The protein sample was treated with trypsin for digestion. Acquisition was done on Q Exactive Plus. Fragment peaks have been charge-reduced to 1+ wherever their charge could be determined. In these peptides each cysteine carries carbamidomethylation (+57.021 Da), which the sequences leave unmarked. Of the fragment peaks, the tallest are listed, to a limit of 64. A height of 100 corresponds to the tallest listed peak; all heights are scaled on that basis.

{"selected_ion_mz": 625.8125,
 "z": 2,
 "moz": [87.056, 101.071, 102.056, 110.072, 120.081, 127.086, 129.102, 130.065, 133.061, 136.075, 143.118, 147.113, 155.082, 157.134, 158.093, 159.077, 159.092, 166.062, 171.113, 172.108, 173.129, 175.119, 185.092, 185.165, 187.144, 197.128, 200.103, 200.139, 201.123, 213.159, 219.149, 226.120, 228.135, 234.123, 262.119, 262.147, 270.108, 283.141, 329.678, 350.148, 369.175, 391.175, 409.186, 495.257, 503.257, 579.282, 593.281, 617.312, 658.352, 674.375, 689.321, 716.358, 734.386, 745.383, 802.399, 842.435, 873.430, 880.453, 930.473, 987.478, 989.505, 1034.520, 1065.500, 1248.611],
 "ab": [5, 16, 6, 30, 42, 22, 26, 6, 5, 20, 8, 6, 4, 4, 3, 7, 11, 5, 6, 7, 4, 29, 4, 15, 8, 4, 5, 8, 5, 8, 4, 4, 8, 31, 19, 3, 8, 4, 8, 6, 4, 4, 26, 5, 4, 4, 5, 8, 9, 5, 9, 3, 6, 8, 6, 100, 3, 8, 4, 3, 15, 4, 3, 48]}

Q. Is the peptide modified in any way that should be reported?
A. No reportable modification.

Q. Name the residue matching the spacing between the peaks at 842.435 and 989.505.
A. Taking the difference yields 147.070, in agreement with phenylalanine (F), residue mass 147.068.

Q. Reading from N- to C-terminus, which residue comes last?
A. It is arginine (R).

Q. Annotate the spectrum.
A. y8 = 842.435 | imm. F = 120.081 | a2 = 234.123 | y1 = 175.119 | b3 = 409.186 | int. PG-CO = 127.086 | b2 = 262.119 | y9 = 989.505 | y6 = 658.352 | y7 = 745.383 | y6(2+) = 329.678 | int. GT = 159.077 | imm. E = 102.056 | a1 = 87.056 | y9(2+) = 495.257 | int. TV = 201.123 | int. PS = 185.092 | b3-H2O = 391.175 | int. TV-CO = 173.129 | int. PG = 155.082 | y1-NH3 = 158.093

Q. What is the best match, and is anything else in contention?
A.
- NFFPSPGTVER [near certain]

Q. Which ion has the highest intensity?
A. m/z 842.435 is identified as y8, representing the last 8 residues (PSPGTVER), charge 1+.

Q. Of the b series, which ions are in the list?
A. b2 and b3.

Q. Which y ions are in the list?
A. y1, y6, y7, y8 and y9.

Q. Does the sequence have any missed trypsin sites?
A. Zero.